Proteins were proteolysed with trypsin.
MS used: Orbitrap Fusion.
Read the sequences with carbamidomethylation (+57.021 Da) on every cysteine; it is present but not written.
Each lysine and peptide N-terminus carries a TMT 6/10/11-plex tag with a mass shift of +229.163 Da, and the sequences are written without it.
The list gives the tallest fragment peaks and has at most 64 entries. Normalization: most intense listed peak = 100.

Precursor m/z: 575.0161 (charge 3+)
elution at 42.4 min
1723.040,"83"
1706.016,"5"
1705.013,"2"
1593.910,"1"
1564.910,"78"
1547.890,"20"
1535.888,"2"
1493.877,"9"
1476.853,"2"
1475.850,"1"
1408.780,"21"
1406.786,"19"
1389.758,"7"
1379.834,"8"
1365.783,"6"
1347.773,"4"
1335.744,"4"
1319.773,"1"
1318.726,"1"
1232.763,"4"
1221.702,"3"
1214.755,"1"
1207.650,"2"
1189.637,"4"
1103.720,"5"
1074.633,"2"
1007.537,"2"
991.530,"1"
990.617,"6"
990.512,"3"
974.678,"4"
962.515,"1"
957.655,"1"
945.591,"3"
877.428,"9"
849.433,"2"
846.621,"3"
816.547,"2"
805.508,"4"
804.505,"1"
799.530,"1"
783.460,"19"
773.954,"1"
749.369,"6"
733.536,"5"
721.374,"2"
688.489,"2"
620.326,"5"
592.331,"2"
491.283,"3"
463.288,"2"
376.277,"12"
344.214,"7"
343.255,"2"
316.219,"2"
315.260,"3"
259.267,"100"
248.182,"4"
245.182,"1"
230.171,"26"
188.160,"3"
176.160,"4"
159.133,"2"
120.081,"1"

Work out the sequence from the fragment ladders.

Precursor at m/z 575.0161 and 3+, hence neutral mass 1722.026 Da.

From the C-terminus, the y series, with water plus one proton (19.018) as its origin:
y1 376.277: +357.259 = K(+229.16)
y2 733.536: +357.259 = K(+229.16)
y3 846.621: +113.085 = L/I
y4 974.678: +128.057 = Q
y5 1103.720: +129.042 = E
y6 1232.763: +129.043 = E
y7 1379.834: +147.071 = F
Spacing between the final y ion and MH+: 343.20 = N with the terminal +229.16

Series: b; read from: N-terminus; start: a proton (1.007):
b1 344.214: +343.207 = N with the terminal +229.16
b2 491.283: +147.069 = F
b3 620.326: +129.043 = E
b4 749.369: +129.043 = E
b5 877.428: +128.059 = Q
b6 990.512: +113.084 = L/I
b7 1347.773: +357.261 = K(+229.16)
Difference between MH+ less water and the last b ion: 357.25 = K(+229.16)

The matched peptide reads NFEEQIKK and has a calculated mass of 1722.028 Da. The ladders do not distinguish L from I.

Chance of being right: 99%
Assignments: 1723.040 is parent, 230.171 is tag ion, 376.277 is y1, 877.428 is b5, 1379.834 is y7, 344.214 is b1, 749.369 is b4, 620.326 is b3, 1103.720 is y5, 733.536 is y2, 1232.763 is y6, 974.678 is y4, 1347.773 is b7, 990.512 is b6, 846.621 is y3, 491.283 is b2, 463.288 is a2, 849.433 is a5, 316.219 is a1, 721.374 is a4, 592.331 is a3, 120.081 is Imm-F, 957.655 is y4-NH3, 1319.773 is a7, 962.515 is a6, 1214.755 is y6-H2O